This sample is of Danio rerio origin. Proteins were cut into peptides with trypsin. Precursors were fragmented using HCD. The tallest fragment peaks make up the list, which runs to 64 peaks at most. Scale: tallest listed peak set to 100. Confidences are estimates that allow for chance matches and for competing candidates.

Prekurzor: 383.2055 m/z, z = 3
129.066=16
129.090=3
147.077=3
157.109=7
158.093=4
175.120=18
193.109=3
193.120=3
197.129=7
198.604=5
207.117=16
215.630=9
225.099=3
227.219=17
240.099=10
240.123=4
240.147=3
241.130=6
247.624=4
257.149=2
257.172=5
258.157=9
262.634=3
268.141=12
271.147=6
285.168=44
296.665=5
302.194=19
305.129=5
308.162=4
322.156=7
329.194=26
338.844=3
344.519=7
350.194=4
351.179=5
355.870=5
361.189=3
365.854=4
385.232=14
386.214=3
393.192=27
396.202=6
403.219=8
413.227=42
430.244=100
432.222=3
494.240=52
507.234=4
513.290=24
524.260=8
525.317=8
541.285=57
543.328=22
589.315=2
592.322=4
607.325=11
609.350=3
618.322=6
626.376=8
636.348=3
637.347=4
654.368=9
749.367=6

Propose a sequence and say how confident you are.
1. RQQQLTAM(+15.99)R, 99%

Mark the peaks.
175.120 is y1, 322.156 is y2, 393.192 is y3, 494.240 is y4, 247.624 is y4^2, 607.325 is y5, 432.222 is y7^2, 285.168 is b2, 413.227 is b3, 207.117 is b3^2, 541.285 is b4, 271.147 is b4^2, 654.368 is b5, 157.109 is y1-18, 158.093 is y1-17, 258.157 is y2-64, 305.129 is y2-17, 329.194 is y3-64, 430.244 is y4-64, 543.328 is y5-64, 589.315 is y5-18, 268.141 is b2-17, 396.202 is b3-17, 198.604 is b3-17^2, 524.260 is b4-17, 262.634 is b4-17^2, 637.347 is b5-17, 257.172 is a2, 385.232 is a3, 513.290 is a4, 626.376 is a5

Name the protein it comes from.
Myosin-9a isoform X1 (myh9a, A0A8M2BD16), residues 806 to 814 (other genes whose proteins hold it: 1).